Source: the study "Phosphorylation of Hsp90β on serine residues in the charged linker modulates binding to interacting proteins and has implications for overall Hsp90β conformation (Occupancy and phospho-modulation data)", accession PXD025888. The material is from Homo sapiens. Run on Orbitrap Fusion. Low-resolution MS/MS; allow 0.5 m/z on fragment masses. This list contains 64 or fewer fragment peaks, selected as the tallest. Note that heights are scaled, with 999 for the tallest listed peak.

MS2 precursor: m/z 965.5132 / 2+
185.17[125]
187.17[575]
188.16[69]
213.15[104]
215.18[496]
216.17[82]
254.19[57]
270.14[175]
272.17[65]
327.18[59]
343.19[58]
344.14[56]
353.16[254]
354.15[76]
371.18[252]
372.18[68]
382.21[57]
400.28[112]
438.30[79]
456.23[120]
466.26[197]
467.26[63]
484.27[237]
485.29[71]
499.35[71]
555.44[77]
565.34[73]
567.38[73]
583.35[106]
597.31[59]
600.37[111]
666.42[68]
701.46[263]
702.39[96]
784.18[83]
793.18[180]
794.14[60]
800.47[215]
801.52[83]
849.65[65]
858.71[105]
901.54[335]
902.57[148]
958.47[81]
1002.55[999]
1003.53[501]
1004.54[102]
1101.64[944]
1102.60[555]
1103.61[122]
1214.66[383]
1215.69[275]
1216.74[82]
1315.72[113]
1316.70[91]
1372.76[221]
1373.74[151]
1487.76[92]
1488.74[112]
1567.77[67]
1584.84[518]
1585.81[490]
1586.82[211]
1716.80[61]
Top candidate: TIMPDGTIVTTVTTVQSR[Label:13C(6)15N(4)]
Estimated probability: 0.99
Modifications: a heavy SILAC label on R18
Mass error: +0.1 ppm
Explained intensity: 74%
Cleavages seen: 16 of 17
Protein match: Phospholipid transfer protein C2CD2L (C2CD2L, O14523)
Position in protein: 438-455
Protein's organism: Homo sapiens
Stretches of unproven order: T1-I2
Peak identities: y1 (185.17), a2 (187.17), b2 (215.18), y2-18 (254.19), y2 (272.17), y3-18 (382.21), y3 (400.28), y4 (499.35), y5-17 (583.35), b6-18 (597.31), y5 (600.37), y6 (701.46), y6 13C (702.39), y15-18^2 (784.18), y15^2 (793.18), y7 (800.47), y7 13C (801.52), y16-18^2 (849.65), y16^2 (858.71), y8 (901.54), y8 13C (902.57), y9 (1002.55), y9 13C (1003.53), y10 (1101.64), y10 13C (1102.60), y11 (1214.66), y11 13C (1215.69), y12 (1315.72), y12 13C (1316.70), y13 (1372.76), y13 13C (1373.74), y14 (1487.76), y15-17 (1567.77), y15 (1584.84), y15 13C (1585.81)